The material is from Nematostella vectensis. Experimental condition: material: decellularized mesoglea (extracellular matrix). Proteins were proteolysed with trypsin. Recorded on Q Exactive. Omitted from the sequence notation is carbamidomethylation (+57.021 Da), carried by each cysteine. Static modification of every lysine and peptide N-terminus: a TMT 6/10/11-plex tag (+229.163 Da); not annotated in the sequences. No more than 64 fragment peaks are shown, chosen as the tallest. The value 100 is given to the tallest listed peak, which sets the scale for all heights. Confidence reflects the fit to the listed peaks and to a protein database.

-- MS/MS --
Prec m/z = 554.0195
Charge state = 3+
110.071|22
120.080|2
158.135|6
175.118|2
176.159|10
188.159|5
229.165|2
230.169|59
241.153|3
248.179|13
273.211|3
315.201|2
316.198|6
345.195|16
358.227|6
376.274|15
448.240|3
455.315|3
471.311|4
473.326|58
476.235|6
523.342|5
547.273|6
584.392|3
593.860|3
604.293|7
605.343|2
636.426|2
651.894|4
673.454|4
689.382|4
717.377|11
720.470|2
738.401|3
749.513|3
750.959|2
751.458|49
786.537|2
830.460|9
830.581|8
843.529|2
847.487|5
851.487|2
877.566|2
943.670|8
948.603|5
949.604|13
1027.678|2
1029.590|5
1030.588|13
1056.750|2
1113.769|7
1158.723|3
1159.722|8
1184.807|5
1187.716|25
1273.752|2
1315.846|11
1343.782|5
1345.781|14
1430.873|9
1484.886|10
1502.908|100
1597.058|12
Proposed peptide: DMAGLLKPK
Estimated confidence: almost certain
Competing matches: none in contention
PTMs: only the fixed ones
Chemical formula: C67[13C]12H137N14[15N]3O18S
Precursor mass error: +0.3 ppm
Cleavages seen: 8 of 8
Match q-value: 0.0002
Order not fixed by the main ion series: none
Matched peaks: 230.169 whole tag, 345.195 b1+, 376.274 y1+, 448.240 a2+, 455.315 y2-H2O+, 473.326 y2+, 476.235 b2+, 547.273 b3+, 584.392 y7-NH3++, 604.293 b4+, 689.382 a5+, 717.377 b5+, 830.460 b6+, 830.581 y3+, 943.670 y4+, 1056.750 y5+, 1113.769 y6+, 1159.722 a7+, 1184.807 y7+, 1187.716 b7+, 1315.846 y8+